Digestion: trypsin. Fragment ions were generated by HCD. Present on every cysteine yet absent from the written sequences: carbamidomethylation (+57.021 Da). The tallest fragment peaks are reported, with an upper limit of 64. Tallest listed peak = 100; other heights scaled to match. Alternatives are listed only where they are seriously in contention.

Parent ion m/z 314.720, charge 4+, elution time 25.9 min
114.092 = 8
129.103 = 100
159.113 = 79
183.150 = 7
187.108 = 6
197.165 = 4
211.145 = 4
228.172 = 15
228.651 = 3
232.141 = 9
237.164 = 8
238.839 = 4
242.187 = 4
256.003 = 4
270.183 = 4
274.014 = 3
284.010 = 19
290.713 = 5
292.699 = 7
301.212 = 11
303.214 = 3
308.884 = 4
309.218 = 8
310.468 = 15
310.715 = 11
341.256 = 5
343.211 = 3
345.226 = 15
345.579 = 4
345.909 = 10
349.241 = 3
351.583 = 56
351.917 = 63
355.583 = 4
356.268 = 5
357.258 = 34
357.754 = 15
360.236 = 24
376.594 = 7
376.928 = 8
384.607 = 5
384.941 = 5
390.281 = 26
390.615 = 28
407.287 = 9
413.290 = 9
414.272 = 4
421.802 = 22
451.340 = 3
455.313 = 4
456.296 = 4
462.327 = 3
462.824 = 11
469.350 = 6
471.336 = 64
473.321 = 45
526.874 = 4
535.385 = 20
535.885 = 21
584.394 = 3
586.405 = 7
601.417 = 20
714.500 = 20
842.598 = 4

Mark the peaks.
303.214 y2 | 360.236 y3 | 473.321 y4 | 237.164 y4^2 | 601.417 y5 | 301.212 y5^2 | 714.500 y6 | 357.754 y6^2 | 238.839 y6^3 | 842.598 y7 | 421.802 y7^2 | 471.336 y8^2 | 535.385 y9^2 | 357.258 y9^3 | 390.281 y10^3 | 187.108 b2 | 414.272 b4 | 129.103 y1-H2O | 343.211 y3-NH3 | 455.313 y4-H2O | 456.296 y4-NH3 | 228.651 y4-NH3^2 | 584.394 y5-NH3 | 292.699 y5-NH3^2 | 349.241 y6-NH3^2 | 413.290 y7-NH3^2 | 462.824 y8-NH3^2 | 526.874 y9-NH3^2 | 159.113 a2 | 310.468 parent-NH3^4 | 228.172 int(VK) | 242.187 int(KI) | 341.256 int(VKI) | 356.268 int(KVK) | 469.350 int(KVKI) | 390.615 y10^3 iso1 | 535.885 y9^2 iso1

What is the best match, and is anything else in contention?
SVKVKIKLGRK (99%)

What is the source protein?
SWI/SNF-related matrix-associated actin-dependent regulator of chromatin subfamily A member 4 (SMARCA4, P51532), residues 1592 to 1602.

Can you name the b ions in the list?
b2 and b4.

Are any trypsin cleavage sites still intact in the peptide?
4 found, after K3, K5, K7 and R10.